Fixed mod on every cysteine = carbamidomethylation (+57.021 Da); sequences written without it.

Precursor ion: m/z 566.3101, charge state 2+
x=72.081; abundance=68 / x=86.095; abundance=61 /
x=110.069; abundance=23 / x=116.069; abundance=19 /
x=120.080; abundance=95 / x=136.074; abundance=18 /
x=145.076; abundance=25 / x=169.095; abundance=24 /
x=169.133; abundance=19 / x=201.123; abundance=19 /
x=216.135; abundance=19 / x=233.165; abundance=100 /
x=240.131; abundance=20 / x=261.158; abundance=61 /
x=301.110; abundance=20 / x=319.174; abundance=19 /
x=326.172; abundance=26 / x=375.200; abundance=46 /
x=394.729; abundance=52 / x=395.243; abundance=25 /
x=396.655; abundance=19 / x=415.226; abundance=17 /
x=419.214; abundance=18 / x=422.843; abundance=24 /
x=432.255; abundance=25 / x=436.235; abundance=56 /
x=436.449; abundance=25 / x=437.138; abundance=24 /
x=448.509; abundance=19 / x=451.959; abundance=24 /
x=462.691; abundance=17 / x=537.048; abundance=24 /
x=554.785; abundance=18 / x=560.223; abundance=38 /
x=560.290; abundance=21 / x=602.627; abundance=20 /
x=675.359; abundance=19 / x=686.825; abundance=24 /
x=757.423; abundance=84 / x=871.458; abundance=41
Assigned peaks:
72.081 → Imm-V
86.095 → Imm-L/I
120.080 → Imm-F
233.165 → a2
261.158 → b2
319.174 → y3
326.172 → internal-PVQ[Deamidated]
375.200 → b3
415.226 → y4-17
432.255 → y4
436.235 → y8^2
757.423 → y7
871.458 → y8
Best candidate: FLNPVQ[Deamidated]IGSR
Probability: 0.35
Close rivals: none

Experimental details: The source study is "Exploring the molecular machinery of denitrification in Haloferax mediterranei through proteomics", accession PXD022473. Sample origin: Haloferax mediterranei ATCC 33500. Experimental condition: strain: R-4 (ATCC 33500); material: membrane fraction (detergent micelles); genotype: wild type; treatment: anaerobic with 50 mM nitrate (denitrifying); time: 6 days anaerobic incubation; medium: 20% salt water with 0.5% yeast extract; extract: Triton X-100 solubilised membrane proteins; method: reversed-phase peptide LC, positive ESI QTOF, Auto MS/MS. enzyme=trypsin. Ions fragmented via CID.